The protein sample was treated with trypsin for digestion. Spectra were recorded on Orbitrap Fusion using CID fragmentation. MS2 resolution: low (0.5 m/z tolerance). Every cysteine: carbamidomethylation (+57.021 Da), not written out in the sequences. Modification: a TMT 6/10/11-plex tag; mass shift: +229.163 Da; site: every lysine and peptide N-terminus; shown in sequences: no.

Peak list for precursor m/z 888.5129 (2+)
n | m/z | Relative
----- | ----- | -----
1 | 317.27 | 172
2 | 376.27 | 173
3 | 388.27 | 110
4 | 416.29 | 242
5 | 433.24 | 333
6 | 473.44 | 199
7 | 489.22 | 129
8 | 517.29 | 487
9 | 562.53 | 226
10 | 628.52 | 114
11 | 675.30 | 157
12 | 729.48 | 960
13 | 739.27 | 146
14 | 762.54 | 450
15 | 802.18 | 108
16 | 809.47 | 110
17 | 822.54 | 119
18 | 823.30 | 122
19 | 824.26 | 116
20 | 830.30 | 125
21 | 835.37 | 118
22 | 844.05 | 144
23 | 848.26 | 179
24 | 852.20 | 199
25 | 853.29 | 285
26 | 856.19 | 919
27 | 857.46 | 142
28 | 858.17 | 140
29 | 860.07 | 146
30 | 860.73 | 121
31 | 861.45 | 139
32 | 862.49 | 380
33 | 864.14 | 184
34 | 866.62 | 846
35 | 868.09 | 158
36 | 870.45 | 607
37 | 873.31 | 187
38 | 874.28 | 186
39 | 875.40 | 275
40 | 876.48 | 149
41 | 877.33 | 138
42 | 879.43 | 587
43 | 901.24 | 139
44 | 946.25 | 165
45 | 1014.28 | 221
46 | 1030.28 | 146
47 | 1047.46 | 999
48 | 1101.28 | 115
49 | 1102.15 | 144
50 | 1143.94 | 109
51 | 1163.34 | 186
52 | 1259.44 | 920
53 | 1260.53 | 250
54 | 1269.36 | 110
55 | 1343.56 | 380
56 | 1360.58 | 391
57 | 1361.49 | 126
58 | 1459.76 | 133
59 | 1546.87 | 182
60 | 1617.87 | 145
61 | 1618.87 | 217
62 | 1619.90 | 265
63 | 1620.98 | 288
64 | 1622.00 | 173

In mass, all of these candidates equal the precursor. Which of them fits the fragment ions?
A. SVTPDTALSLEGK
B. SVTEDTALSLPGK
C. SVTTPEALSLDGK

Which one? A, SVTPDTALSLEGK. Tally of matched b and y ions: 21 for A, 11 for B and 11 for C.

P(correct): 99%
Identified fragments: 317.27 is b1 | 376.27 is y1 | 388.27 is a2 | 416.29 is b2 | 433.24 is y2 | 489.22 is a3 | 517.29 is b3 | 675.30 is y4 | 729.48 is b5 | 762.54 is y5 | 830.30 is b6 | 857.46 is y6-H2O | 875.40 is y6 | 876.48 is y6 13C | 879.43 is parent-H2O++ | 901.24 is b7 | 946.25 is y7 | 1014.28 is b8 | 1047.46 is y8 | 1259.44 is y10 | 1260.53 is y10 13C | 1343.56 is b11 | 1360.58 is y11 | 1361.49 is y11 13C | 1459.76 is y12